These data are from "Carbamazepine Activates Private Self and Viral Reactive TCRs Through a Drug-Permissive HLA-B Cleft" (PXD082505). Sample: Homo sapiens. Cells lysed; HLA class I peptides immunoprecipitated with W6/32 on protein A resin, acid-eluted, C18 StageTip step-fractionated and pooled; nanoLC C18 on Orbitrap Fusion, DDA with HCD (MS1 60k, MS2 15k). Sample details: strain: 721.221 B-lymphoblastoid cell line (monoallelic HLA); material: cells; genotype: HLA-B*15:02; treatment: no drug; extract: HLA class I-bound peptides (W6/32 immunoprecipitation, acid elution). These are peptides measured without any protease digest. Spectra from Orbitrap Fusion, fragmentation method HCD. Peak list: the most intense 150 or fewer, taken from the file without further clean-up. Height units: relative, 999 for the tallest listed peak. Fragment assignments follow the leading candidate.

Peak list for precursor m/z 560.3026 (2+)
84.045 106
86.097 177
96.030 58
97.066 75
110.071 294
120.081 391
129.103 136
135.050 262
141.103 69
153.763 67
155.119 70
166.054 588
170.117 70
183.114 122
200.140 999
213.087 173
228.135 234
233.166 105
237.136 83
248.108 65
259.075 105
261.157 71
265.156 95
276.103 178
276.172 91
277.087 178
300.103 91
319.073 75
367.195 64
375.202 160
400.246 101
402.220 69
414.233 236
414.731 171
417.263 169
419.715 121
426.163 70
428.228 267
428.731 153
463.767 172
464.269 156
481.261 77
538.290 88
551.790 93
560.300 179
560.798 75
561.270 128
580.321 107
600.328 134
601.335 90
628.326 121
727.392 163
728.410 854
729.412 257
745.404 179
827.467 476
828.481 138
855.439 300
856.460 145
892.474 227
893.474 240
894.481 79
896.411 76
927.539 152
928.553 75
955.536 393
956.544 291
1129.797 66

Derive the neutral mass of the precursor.
In daltons, 1118.591, from (m/z − 1.00728) × 2.

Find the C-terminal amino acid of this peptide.
F, phenylalanine.

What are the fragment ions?
265.16: y2; 402.22: y3; 745.40: y6; 892.47: y7; 228.14: b2; 375.20: b3; 855.44: b7; 428.23: b7²⁺; 727.39: y6-H2O; 419.72: b7-NH3²⁺; 200.14: a2; 551.79: parent-NH3²⁺; 560.30: parent²⁺; 86.10: imm. L/I; 110.07: imm. H; 120.08: imm. F; 428.73: b7²⁺ isotope; 560.80: parent²⁺ isotope; 893.47: y7 isotope; 894.48: y7 2nd isotope

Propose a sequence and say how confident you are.
NLFKTNHVF
How sure: good, 85%
Alternative assignments: nothing close

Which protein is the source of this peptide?
Acyl-CoA 6-desaturase (FADS2, O95864), residues 124 to 132.

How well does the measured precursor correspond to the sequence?
The calculated m/z is 560.3009, so the error is +3.0 ppm.